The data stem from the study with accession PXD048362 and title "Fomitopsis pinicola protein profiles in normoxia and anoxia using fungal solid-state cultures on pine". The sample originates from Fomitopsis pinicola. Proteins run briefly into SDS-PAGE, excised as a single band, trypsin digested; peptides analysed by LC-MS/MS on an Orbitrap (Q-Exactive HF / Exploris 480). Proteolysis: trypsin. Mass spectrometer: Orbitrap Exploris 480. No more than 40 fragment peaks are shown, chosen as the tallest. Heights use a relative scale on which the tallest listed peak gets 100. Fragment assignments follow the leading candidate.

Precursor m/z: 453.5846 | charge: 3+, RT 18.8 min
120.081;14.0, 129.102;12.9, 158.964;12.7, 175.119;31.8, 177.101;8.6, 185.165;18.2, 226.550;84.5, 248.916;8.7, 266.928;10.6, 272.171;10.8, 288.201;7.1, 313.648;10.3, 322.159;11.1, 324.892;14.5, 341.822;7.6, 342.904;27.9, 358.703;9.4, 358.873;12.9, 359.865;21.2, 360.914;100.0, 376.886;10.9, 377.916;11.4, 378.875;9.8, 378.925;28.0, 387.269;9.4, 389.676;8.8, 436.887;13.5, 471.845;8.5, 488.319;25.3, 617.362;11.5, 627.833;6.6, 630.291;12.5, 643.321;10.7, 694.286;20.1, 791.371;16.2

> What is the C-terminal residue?
R, arginine.

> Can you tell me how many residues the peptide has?
11 residues.

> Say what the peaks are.
175.119 -> y1+, 288.201 -> y2+, 387.269 -> y3+, 488.319 -> y4+, 617.362 -> y5+, 643.321 -> b5+, 322.159 -> b5++, 313.648 -> b5-NH3++

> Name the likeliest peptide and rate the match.
NKREDVETVLR
Estimated probability: 99%

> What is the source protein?
E3 ubiquitin-protein ligase (FOMPIDRAFT_1124145, S8E3C4, Fomitopsis schrenkii), residues 924 to 934.

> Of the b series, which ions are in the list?
b5.

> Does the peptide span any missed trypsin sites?
Total missed: 2 (after K2 and R3).

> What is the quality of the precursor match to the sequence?
Calculation gives m/z 453.5844, hence an error of +0.4 ppm.